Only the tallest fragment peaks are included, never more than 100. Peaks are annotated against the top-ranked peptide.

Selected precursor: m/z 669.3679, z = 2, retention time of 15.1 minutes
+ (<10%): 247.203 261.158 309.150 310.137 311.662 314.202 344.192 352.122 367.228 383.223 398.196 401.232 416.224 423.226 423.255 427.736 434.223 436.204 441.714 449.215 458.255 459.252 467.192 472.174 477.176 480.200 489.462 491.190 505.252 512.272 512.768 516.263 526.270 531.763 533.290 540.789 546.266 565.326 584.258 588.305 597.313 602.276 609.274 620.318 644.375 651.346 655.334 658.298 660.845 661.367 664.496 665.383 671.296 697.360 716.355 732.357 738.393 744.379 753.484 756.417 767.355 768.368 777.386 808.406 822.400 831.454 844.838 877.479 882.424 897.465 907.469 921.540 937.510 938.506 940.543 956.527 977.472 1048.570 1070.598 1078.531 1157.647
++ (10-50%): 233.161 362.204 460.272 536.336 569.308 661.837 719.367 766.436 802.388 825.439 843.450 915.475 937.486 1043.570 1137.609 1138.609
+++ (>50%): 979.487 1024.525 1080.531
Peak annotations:
m/z 423.255: y(3)+ +KIY
m/z 536.336: y(4)+ +L
m/z 665.383: y(5)+ +E
m/z 766.436: y(6)+ +T
m/z 937.510: y(8)+ +GN
m/z 1024.525: y(9)+ +S
m/z 512.768: y(9)++
m/z 1137.609: y(10)+ +L
m/z 569.308: y(10)++
m/z 314.202: b(3)+ +SLL
m/z 401.232: b(4)+ +S
m/z 458.255: b(5)+ +G
m/z 802.388: b(8)+ +NTE
m/z 915.475: b(9)+ +L
m/z 1043.570: b(10)+ +K
m/z 383.223: b(4)-H2O+
m/z 655.334: b(7)-H2O+
m/z 897.465: b(9)-H2O+
m/z 660.845: prec-NH3++
m/z 1138.609: y(10)+ iso1
Match: SLLSGNTELKIY (secure)
Molecular formula: C60H100N14O20; Share of listed intensity explained: 27%; Bond coverage: 9 of 11

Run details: The digest was prepared with trypsin. For these measurements the instrument was timsTOF Pro and fragmentation was done by CID.